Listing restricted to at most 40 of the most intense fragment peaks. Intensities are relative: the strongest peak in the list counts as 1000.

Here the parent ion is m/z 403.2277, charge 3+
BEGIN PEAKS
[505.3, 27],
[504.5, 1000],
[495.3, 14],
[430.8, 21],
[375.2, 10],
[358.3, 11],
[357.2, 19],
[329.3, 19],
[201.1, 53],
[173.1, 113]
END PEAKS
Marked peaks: y7++ 430.8, b2+ 201.1, a2+ 173.1, y8++ or y4+ 504.5
Potential peptides: {"SIFDKLDTLR": "fairly confident"}
Modified residues: none | Formula: C54H90N14O17 | Calculated mass: 1206.6608 Da | Precursor mass error: +0.4 ppm | Backbone bonds with an ion: 2 of 9 | Measured neutral mass: 1206.661 Da

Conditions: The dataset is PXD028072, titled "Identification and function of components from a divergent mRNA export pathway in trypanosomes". In terms of species, the sample is from Trypanosoma cruzi Dm28c. Recorded for this sample: strain: Dm28c; genotype: wild type. Digestion: trypsin. Acquired on LTQ Orbitrap XL ETD. Fragment tolerance: 0.5 m/z.